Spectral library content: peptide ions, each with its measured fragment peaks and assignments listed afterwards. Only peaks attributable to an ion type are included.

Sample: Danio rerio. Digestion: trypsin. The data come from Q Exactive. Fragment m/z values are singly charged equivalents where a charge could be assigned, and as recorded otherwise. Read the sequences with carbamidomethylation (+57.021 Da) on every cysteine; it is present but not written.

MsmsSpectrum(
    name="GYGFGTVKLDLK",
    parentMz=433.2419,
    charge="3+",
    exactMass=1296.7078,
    masses=np.array([120.081,129.102,130.086,136.076,147.113,173.128,177.102,193.097,201.123,205.097,221.092,242.186,260.197,357.213,488.309,616.404,715.469,873.536,1077.630]),
    heights=np.array([43,28,14,100,26,4,22,64,6,8,6,2,26,3,4,5,3,14,10]),
    annotation=["F immonium","y1-H2O","y1-NH3","Y immonium","y1","internal-TV-CO","internal-GF-CO","a2","internal-TV","internal-GF","b2","y2-H2O","y2","y3-H2O","y4","y5","y6","y8","y10"]
)
Conf.: near certain, 99%

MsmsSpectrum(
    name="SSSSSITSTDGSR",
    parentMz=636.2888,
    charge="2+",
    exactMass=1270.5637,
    masses=np.array([147.076,157.061,175.071,175.119,244.092,319.172,331.123,418.154,535.249,622.281,723.325,836.404,923.439,1010.458,1097.499]),
    heights=np.array([17,13,17,18,23,21,10,4,6,37,100,21,31,20,10]),
    annotation=["a2","b2-H2O","b2","y1","b3-H2O","y3","b4-H2O","b5-H2O","y5","y6","y7","y8","y9","y10","y11"]
)
Conf.: near certain, 99%

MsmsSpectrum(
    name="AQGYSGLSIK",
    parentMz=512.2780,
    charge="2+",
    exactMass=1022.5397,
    masses=np.array([101.072,129.102,130.086,136.076,147.113,172.108,183.077,200.103,257.124,258.145,260.198,347.228,517.335,604.364,767.424,824.452,934.495,935.483]),
    heights=np.array([3,16,6,35,27,4,45,53,10,6,7,21,12,24,10,100,19,13]),
    annotation=["Q immonium","y1-H2O","y1-NH3","Y immonium","y1","a2","b2-NH3","b2","b3","internal-SGL","y2","y3","y5","y6","y7","y8","y9-H2O","y9-NH3"]
)
Conf.: near certain, 99%

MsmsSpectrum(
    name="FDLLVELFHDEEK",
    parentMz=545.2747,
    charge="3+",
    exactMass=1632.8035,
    masses=np.array([102.055,110.072,120.081,129.102,130.086,147.113,185.164,199.180,201.123,213.160,215.140,227.175,229.118,235.108,243.133,258.145,263.102,276.154,285.135,342.201,376.188,387.187,398.216,455.285,459.219,511.179,513.244,520.223,629.814,657.281,804.355,917.431,1028.464,1046.480,1145.542]),
    heights=np.array([4,8,100,10,7,9,13,11,19,8,2,12,16,21,4,4,23,3,3,14,5,3,2,2,3,3,3,6,4,15,14,14,8,23,26]),
    annotation=["E immonium","H immonium","F immonium","y1-H2O","y1-NH3","y1","internal-LV-CO","internal-LL-CO","internal-DL-CO","internal-LV","internal-EL-CO","internal-LL","internal-DL","a2","internal-EL","y2-H2O","b2","y2","internal-FH","internal-DLL","b3","y3-H2O","internal-LFH","internal-LLVE","y7++","internal-HDEE","internal-LFHD","y4","y10++","y5","y6","y7","y8-H2O","y8","y9"]
)
Conf.: near certain, 99%

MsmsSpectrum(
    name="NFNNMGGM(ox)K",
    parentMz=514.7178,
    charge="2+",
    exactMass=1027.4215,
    masses=np.array([101.108,120.081,129.102,130.086,147.113,230.149,234.124,245.093,246.092,262.118,344.193,351.169,408.189,475.235,589.278,653.275,750.297,767.318]),
    heights=np.array([6,62,92,40,100,24,79,8,5,17,14,5,17,5,15,11,11,34]),
    annotation=["K immonium","F immonium","y1-H2O","y1-NH3","y1","y2-CH4SO","a2","b2-NH3","internal-MGG","b2","y4-CH4SO","y3","y4","y5-CH4SO","y6-CH4SO","y6","y7-NH3","y7"]
)
Conf.: near certain, 99%